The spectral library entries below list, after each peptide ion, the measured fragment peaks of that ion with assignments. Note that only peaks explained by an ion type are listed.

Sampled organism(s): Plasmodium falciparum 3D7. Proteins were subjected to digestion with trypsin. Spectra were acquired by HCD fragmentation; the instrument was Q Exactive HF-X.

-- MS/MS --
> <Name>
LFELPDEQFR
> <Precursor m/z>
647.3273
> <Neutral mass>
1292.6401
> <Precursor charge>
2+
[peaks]
791.371; 100 y6
233.166; 76 a2
261.161; 61 b2
120.081; 56 immonium F
390.204; 38 b3
1033.497; 34 y8
579.290; 20 y4
904.453; 19 y7
277.119; 15 internal FE
175.119; 11 y1
249.124; 10 internal FE-CO
396.189; 7 y6++
694.317; 6 y5
450.245; 5 y3
1015.478; 4 y8-H2O
1180.562; 4 y9
326.172; 4 internal LPD
452.730; 3 y7++
470.190; 2 internal PDEQ
Certainty: very high, 99%